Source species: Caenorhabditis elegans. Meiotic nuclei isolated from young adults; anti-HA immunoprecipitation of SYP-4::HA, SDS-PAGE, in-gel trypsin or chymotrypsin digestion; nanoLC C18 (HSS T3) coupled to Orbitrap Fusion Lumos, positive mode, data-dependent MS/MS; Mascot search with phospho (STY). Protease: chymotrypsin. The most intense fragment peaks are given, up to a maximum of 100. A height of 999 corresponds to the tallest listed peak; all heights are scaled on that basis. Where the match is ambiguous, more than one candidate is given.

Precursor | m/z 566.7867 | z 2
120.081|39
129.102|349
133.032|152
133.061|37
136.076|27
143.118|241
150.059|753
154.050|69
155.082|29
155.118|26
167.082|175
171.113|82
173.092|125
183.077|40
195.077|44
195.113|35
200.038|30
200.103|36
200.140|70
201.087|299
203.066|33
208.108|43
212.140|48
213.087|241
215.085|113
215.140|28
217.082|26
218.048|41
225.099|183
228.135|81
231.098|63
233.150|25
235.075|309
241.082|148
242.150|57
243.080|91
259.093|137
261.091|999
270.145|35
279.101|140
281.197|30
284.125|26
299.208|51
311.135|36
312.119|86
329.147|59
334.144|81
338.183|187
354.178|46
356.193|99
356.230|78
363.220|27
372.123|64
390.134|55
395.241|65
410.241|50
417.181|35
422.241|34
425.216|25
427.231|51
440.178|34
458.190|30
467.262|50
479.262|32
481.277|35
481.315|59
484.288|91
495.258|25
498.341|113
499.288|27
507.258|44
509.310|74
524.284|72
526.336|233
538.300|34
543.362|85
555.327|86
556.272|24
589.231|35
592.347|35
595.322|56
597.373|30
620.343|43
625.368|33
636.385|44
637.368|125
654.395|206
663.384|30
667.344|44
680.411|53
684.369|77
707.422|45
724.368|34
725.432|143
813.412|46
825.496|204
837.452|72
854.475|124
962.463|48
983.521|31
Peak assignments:
mz,ion
150.059,y1 +M
279.101,y2 +E
962.463,y8
171.113,b2 +GL
299.208,b3 +K
526.336,b5 +NI
654.395,b6 +Q
725.432,b7 +A
363.220,b7²⁺
854.475,b8 +E
983.521,b9 +E
261.091,y2-H2O
390.134,y3-H2O
589.231,y5-H2O
281.197,b3-H2O
395.241,b4-H2O
509.310,b5-NH3
636.385,b6-H2O
637.368,b6-NH3
707.422,b7-H2O
837.452,b8-NH3
143.118,a2
498.341,a5
311.135,int. QAE-H2O
329.147,int. QAE
356.193,int. NIQ
356.230,int. LKN
427.231,int. NIQA
458.190,int. QAEE
484.288,int. KNIQ
Match: GLKNIQAEEM
Probability correct: 99%
PTMs: none; Calculated mass: 1131.5594 Da; Mass error: -0.5 ppm; Source protein: ATP synthase subunit alpha, mitochondrial (atp-1, Q9XXK1); Protein's organism: Caenorhabditis elegans; Stretches of unproven order: G1-L2, N4-I5